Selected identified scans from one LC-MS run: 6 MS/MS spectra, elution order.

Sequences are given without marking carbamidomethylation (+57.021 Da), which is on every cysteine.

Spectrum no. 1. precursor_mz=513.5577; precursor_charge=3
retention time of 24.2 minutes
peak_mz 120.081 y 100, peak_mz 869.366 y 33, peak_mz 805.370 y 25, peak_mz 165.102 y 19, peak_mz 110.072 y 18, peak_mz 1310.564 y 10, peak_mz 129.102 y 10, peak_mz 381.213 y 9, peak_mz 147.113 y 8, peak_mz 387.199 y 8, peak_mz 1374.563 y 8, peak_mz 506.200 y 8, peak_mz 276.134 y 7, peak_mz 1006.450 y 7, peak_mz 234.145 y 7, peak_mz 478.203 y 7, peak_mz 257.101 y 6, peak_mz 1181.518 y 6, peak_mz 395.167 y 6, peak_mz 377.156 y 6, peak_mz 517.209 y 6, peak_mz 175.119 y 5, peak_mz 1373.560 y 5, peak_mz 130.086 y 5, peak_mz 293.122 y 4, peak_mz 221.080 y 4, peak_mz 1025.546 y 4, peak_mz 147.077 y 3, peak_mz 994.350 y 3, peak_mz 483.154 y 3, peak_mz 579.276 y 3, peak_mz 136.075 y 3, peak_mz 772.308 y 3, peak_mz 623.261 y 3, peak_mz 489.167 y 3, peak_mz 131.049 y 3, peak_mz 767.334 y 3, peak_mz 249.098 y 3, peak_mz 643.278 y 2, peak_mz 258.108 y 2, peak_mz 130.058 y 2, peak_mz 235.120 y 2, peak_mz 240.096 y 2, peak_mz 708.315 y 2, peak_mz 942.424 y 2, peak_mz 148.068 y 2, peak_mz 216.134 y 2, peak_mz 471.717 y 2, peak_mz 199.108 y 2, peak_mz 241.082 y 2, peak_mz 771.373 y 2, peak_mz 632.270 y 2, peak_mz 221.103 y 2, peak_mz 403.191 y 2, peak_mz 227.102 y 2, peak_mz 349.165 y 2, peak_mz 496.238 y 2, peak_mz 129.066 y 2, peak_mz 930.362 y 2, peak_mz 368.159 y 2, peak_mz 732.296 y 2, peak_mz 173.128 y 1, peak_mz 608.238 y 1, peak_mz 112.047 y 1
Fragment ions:
147.113 y1 +K
234.145 y2 +S
381.213 y3 +F
496.238 y4 +D
643.278 y5 +M[Oxidation]
772.308 y6 +E
869.366 y7 +P
632.270 y10^2 +EQH
276.134 b2 +FQ
767.334 b6
129.102 y1-H2O
130.086 y1-NH3
216.134 y2-H2O
579.276 y5-CH4SO
708.315 y6-CH4SO
805.370 y7-CH4SO
942.424 y8-CH4SO
623.261 y10-H2O^2
1373.560 y11-H2O
1374.563 b11-H2O
199.108 internal PE-CO
227.102 internal PE
235.120 internal HP
240.096 internal QE-H2O
258.108 internal QE
377.156 internal EQH-H2O
395.167 internal EQH
489.167 internal PEM[Oxidation]D
110.072 imm. H
120.081 imm. F
Putative peptide: FQEQHPEM[Oxidation]DFSK (almost certain, 99%)
Bonds covered: 8 of 11
Taxon: Sordaria macrospora
Order not fixed by the main ion series: F1-Q2, E3-H5

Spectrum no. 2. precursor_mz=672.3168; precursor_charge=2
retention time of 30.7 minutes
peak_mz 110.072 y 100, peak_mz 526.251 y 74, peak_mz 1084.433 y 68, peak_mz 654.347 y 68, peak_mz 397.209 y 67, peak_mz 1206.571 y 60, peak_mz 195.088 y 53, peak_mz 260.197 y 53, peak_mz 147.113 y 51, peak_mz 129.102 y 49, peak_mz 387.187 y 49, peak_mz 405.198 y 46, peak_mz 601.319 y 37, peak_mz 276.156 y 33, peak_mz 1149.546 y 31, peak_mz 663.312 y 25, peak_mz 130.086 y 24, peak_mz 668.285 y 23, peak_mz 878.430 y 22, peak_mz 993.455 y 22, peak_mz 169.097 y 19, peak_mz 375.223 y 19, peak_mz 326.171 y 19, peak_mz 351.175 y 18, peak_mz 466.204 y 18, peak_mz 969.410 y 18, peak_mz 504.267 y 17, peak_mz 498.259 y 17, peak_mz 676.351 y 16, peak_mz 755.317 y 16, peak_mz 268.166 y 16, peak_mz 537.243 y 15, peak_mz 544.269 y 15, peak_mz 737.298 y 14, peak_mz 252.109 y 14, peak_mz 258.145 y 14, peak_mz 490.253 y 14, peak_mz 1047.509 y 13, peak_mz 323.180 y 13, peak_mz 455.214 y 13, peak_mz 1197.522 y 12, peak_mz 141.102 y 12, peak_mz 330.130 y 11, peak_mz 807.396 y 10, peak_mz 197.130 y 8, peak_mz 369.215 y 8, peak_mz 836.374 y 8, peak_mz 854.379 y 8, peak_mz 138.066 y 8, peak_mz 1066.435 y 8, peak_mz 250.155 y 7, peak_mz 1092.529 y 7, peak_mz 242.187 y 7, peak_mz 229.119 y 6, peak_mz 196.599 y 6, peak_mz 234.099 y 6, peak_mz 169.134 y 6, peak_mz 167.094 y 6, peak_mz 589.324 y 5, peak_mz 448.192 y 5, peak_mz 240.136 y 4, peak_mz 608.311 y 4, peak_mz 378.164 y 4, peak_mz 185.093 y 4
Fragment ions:
147.113 y1 +K
260.197 y2 +L
375.223 y3 +D
490.253 y4 +D
589.324 y5 +V
676.351 y6 +S
807.396 y7 +M
878.430 y8 +A
993.455 y9 +D
1092.529 y10 +V
1149.546 y11 +G
1206.571 y12 +G
195.088 b2 +HG
252.109 b3 +G
351.175 b4 +V
466.204 b5 +D
537.243 b6 +A
668.285 b7 +M
755.317 b8 +S
378.164 b8^2
854.379 b9 +V
969.410 b10 +D
1084.433 b11 +D
1197.522 b12 +L
129.102 y1-H2O
130.086 y1-NH3
242.187 y2-H2O
234.099 b3-H2O
448.192 b5-H2O
737.298 b8-H2O
836.374 b9-H2O
1066.435 b11-H2O
167.094 a2
663.312 precursor-H2O^2
229.119 internal DL
330.130 internal VDD
110.072 imm. H
Putative peptide: HGGVDAMSVDDLK (almost certain, 99%)
Bonds covered: 12 of 12
Taxon: Sordaria macrospora
Order not fixed by the main ion series: none

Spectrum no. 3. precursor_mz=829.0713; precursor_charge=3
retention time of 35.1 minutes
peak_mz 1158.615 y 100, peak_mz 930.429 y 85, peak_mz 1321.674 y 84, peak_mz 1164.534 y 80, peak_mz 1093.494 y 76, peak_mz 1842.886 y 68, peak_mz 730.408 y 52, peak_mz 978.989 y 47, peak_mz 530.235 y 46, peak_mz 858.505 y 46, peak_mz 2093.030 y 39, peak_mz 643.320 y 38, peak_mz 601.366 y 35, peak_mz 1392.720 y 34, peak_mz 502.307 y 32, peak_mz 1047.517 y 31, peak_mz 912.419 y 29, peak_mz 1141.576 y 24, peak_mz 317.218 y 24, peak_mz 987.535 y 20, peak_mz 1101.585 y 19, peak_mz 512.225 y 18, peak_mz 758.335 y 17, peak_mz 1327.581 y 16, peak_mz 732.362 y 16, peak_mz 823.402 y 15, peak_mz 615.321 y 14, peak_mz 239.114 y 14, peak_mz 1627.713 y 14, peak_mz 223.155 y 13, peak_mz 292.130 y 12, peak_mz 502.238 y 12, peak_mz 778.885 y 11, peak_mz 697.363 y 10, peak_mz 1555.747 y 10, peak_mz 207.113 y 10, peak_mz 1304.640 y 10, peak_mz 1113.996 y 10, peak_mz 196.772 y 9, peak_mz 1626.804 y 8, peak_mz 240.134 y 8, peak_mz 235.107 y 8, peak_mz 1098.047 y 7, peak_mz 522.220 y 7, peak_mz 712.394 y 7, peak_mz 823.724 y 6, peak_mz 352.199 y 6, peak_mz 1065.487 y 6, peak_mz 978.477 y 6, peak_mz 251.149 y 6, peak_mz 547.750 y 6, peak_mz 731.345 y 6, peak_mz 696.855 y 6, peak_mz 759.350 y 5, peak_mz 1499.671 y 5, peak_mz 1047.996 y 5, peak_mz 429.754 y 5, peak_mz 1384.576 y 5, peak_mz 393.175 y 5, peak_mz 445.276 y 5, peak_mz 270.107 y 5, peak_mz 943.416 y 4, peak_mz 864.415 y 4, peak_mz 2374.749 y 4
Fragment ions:
317.218 y3 +GIK
445.276 y4 +Q
502.307 y5 +G
601.366 y6 +V
730.408 y7 +E
858.505 y8 +K
429.754 y8^2
987.535 y9 +E
1101.585 y10 +N
1158.615 y11 +G
1321.674 y12 +Y
1392.720 y13 +A
696.855 y13^2
1555.747 y14 +Y
1626.804 y15 +A
1842.886 y17 +DT
978.477 y18^2 +I
2093.030 y19 +H
292.130 b3 +AGY
393.175 b4 +T
530.235 b5 +H
643.320 b6 +I
758.335 b7 +D
930.429 b9 +TA
1093.494 b10 +Y
1164.534 b11 +A
1327.581 b12 +Y
1627.713 b15 +GNE
712.394 y7-H2O
1141.576 y11-NH3
1304.640 y12-NH3
512.225 b5-H2O
912.419 b9-H2O
502.238 a5
615.321 a6
823.402 precursor-NH3^3
207.113 internal AY-CO
223.155 internal HI-CO
235.107 internal AY
239.114 internal TH
251.149 internal HI
352.199 internal THI
Putative peptide: AGYTHIDTAYAYGNEKEVGQGIK (almost certain, 99%)
Bonds covered: 18 of 22
Taxon: Sordaria macrospora
Order not fixed by the main ion series: A1-Y3, G21-K23

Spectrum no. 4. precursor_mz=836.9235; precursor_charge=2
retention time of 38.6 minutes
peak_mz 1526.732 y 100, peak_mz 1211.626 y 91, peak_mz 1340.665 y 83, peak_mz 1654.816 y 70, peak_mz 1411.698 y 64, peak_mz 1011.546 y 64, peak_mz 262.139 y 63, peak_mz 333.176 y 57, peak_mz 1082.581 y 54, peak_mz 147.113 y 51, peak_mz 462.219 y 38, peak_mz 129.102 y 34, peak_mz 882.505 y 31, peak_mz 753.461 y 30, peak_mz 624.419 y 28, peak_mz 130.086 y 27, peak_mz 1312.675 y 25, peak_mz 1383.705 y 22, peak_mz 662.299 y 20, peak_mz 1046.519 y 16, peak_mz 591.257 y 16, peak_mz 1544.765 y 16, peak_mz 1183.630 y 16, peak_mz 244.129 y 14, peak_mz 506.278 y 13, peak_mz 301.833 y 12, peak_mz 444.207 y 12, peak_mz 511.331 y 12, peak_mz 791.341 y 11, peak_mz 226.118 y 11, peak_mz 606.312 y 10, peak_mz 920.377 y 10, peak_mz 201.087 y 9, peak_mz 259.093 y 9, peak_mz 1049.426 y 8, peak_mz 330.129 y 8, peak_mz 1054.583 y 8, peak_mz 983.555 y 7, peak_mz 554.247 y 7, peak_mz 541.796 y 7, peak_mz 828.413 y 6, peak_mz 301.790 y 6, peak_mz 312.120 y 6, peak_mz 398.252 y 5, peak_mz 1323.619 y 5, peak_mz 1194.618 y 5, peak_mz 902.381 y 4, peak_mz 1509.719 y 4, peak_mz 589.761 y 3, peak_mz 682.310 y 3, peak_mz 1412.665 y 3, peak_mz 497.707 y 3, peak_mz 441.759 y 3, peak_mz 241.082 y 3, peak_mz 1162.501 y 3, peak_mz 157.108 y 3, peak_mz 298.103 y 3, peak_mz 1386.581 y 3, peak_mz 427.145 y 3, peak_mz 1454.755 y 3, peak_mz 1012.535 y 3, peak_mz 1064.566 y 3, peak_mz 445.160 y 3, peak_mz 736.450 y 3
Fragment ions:
147.113 y1 +K
262.139 y2 +D
333.176 y3 +A
462.219 y4 +E
591.257 y5 +E
662.299 y6 +A
791.341 y7 +E
920.377 y8 +E
1049.426 y9 +E
1162.501 y10 +L
398.252 b3 +RLQ
511.331 b4 +L
624.419 b5 +L
753.461 b6 +E
882.505 b7 +E
441.759 b7^2
1011.546 b8 +E
506.278 b8^2
1082.581 b9 +A
541.796 b9^2
1211.626 b10 +E
606.312 b10^2
1340.665 b11 +E
1411.698 b12 +A
1526.732 b13 +D
129.102 y1-H2O
130.086 y1-NH3
244.129 y2-H2O
444.207 y4-H2O
902.381 y8-H2O
1064.566 b9-H2O
1509.719 b13-NH3
983.555 a8
1054.583 a9
1183.630 a10
1312.675 a11
1383.705 a12
828.413 precursor-NH3^2
201.087 internal EA
241.082 internal EE-H2O
259.093 internal EE
312.120 internal EEA-H2O
330.129 internal EEA
Putative peptide: RLQLLEEEAEEADK (almost certain, 99%)
Bonds covered: 11 of 13
Taxon: Sordaria macrospora
Order not fixed by the main ion series: R1-Q3

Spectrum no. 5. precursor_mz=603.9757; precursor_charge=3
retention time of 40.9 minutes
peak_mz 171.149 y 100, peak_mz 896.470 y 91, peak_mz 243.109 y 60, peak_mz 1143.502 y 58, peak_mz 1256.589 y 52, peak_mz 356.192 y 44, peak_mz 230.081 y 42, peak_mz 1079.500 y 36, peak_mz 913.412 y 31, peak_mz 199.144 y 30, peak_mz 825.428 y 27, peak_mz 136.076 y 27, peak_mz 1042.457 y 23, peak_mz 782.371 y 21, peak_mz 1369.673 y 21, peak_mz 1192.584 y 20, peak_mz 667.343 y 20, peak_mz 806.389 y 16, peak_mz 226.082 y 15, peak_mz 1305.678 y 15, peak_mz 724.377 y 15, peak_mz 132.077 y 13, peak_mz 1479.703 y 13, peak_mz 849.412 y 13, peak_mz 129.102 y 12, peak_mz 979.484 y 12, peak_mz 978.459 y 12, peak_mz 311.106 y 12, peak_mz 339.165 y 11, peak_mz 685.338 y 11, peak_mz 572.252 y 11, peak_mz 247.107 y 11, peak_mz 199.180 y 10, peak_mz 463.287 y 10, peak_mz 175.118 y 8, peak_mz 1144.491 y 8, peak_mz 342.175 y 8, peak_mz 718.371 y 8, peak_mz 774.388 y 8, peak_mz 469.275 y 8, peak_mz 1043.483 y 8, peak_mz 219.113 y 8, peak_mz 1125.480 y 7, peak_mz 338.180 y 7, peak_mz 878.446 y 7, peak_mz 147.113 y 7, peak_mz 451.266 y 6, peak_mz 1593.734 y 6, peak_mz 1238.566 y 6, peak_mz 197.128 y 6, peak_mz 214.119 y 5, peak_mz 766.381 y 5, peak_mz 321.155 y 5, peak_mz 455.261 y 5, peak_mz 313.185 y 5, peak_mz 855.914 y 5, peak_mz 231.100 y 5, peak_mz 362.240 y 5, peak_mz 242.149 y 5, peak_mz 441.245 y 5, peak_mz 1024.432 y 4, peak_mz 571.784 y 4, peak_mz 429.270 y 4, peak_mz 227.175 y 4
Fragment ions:
147.113 y1 +K
362.240 y3 +SK
463.287 y4 +T
667.343 y6 +GM[Oxidation]
782.371 y7 +D
913.412 y8 +M
1042.457 y9 +E
1143.502 y10 +T
572.252 y10^2
1256.589 y11 +L
1369.673 y12 +L
685.338 y12^2
806.389 y14^2 +NQ
199.144 b2 +VV
313.185 b3 +N
441.245 b4 +Q
129.102 y1-H2O
718.371 y7-CH4SO
849.412 y8-CH4SO
978.459 y9-CH4SO
1079.500 y10-CH4SO
1192.584 y11-CH4SO
1238.566 y11-H2O
1305.678 y12-CH4SO
774.388 y14-CH4SO^2
171.149 a2
199.180 internal LL-CO
214.119 internal VN
227.175 internal LL
231.100 internal TE
242.149 internal QL
243.109 internal NQ
342.175 internal VNQ
356.192 internal NQL
455.261 internal VNQL
469.275 internal NQLL
Putative peptide: VVNQLLTEMDGM[Oxidation]TSKK (almost certain, 99%)
Bonds covered: 12 of 15
Taxon: Sordaria macrospora
Order not fixed by the main ion series: G11-M12, S14-K15

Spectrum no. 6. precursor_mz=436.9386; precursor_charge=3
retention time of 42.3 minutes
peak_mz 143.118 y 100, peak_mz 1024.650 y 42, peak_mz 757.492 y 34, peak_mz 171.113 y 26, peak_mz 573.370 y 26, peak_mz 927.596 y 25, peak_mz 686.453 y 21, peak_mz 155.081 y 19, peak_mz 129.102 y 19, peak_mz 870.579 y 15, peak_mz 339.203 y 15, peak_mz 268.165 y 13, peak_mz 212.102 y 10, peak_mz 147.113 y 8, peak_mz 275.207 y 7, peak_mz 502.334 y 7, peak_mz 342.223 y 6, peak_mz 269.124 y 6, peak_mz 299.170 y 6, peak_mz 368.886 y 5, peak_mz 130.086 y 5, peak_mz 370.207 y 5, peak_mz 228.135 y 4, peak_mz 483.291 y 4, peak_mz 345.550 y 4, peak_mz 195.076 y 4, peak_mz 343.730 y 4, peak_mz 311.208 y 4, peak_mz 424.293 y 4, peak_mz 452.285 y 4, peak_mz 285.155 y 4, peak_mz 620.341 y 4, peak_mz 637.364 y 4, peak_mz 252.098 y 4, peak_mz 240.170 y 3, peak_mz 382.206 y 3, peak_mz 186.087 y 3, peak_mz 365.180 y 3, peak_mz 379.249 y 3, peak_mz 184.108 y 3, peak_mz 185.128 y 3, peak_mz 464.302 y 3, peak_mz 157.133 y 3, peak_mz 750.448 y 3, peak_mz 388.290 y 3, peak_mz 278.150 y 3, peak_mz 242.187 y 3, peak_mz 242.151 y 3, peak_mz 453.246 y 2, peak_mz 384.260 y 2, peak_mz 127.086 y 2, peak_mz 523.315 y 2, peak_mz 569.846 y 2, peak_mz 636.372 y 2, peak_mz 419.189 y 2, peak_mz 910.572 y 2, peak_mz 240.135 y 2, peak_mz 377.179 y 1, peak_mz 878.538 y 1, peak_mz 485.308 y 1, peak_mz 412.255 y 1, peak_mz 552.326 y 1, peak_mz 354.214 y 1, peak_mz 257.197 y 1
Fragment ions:
147.113 y1 +K
275.207 y2 +K
388.290 y3 +I
502.334 y4 +N
573.370 y5 +A
686.453 y6 +I
343.730 y6^2
757.492 y7 +A
379.249 y7^2
870.579 y8 +L
927.596 y9 +G
464.302 y9^2
1024.650 y10 +P
342.223 y10^3
569.846 y11^2 +N
171.113 b2 +GL
285.155 b3 +N
382.206 b4 +P
129.102 y1-H2O
130.086 y1-NH3
257.197 y2-H2O
485.308 y4-NH3
910.572 y9-NH3
365.180 b4-NH3
143.118 a2
354.214 a4
127.086 internal PG-CO
155.081 internal PG
157.133 internal LA-CO
184.108 internal NP-CO
185.128 internal LA
186.087 internal AN
212.102 internal NP
228.135 internal LN
242.151 internal GLA
242.187 internal IK
268.165 internal PGL
269.124 internal NPG
299.170 internal IAN
339.203 internal PGLA
370.207 internal AIAN
412.255 internal IANI
452.285 internal PGLAI
Putative peptide: GLNPGLAIANIKK (almost certain, 99%)
Bonds covered: 11 of 12
Taxon: Sordaria macrospora
Order not fixed by the main ion series: G1-L2

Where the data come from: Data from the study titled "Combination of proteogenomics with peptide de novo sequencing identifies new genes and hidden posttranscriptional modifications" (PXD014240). Sample from Sordaria macrospora. Cleavage enzyme: trypsin.